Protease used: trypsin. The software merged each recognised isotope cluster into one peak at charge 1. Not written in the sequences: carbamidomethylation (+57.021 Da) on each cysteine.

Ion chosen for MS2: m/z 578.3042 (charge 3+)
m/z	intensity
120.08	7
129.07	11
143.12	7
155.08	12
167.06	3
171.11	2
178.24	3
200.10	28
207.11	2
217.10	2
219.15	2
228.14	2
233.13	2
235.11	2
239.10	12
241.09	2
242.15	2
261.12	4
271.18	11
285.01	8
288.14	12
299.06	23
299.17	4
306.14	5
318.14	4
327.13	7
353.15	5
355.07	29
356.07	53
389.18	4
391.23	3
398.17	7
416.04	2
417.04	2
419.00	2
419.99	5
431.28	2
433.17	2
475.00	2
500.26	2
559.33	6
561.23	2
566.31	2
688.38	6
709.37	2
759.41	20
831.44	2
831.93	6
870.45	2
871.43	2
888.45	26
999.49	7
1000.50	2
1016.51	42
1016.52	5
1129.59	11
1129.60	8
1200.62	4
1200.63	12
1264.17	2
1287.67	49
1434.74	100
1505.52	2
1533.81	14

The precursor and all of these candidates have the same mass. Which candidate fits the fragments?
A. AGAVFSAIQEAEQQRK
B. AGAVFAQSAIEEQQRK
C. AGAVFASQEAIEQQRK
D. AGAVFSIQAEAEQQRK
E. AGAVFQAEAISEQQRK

It is A, AGAVFSAIQEAEQQRK.

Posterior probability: 99%
Ion assignments: {"120.08": "imm(F)", "129.07": "b2", "143.12": "int AV-CO", "171.11": "int AV", "200.10": "b3", "207.11": "int FS-CO", "217.10": "int FS-H2O", "228.14": "int GAV", "235.11": "int FS", "242.15": "int IQ", "271.18": "a4", "288.14": "int FSA-H2O", "299.17": "b4", "306.14": "int FSA", "431.28": "y3", "500.26": "y8-NH3(2+)", "559.33": "y4", "688.38": "y5", "709.37": "y12-NH3(2+)", "759.41": "y6", "831.44": "y15(2+)", "870.45": "y7-H2O", "871.43": "y7-NH3", "888.45": "y7", "999.49": "y8-NH3", "1016.51": "y8", "1129.59": "y9", "1200.63": "y10", "1287.67": "y11", "1434.74": "y12", "1533.81": "y13"}